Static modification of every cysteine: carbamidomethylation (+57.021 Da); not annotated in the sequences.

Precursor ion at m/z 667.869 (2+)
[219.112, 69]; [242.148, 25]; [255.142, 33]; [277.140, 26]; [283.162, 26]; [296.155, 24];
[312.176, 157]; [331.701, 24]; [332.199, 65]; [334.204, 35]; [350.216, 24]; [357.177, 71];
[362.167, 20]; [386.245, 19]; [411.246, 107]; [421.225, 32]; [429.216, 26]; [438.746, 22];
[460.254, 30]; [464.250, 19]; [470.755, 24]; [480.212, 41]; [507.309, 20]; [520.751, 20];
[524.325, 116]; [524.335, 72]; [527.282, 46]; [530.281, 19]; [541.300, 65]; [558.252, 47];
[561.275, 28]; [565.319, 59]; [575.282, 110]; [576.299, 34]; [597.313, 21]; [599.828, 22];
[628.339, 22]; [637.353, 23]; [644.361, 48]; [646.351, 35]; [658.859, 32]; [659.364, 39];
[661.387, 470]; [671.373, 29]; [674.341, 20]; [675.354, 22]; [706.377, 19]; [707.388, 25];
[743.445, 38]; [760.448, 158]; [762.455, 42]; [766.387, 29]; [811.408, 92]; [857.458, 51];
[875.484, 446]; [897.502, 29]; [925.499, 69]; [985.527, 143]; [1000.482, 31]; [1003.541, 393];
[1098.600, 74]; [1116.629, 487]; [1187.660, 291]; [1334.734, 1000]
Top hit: FALQDVHIVHR (confidence 99%)
Modified residues: none; Chemical formula: C61H95N19O15; Intensity explained: 79%; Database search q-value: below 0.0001; Measured neutral mass: 1333.723 Da
Peaks accounted for: 219.11 -> b2, 242.15 -> int LQ, 312.18 -> y2, 332.20 -> b3, 350.22 -> int VHI, 357.18 -> int LQD, 411.25 -> y3, 460.25 -> b4, 507.31 -> y4-NH3, 524.34 -> y4, 558.25 -> b5-NH3, 575.28 -> b5, 644.36 -> y5-NH3, 646.35 -> a6, 658.86 -> prec-H2O^2, 659.36 -> prec-NH3^2, 661.39 -> y5, 674.34 -> b6, 760.45 -> y6, 811.41 -> b7, 875.48 -> y7, 985.53 -> y8-H2O, 1003.54 -> y8, 1098.60 -> y9-H2O, 1116.63 -> y9, 1187.66 -> y10, 1334.73 -> prec

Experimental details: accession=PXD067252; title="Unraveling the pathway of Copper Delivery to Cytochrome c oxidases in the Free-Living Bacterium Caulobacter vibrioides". Sample: Caulobacter vibrioides NA1000. The sample: strain: NA1000; material: whole cells. The sample was digested using trypsin. Instrument | timsTOF Pro.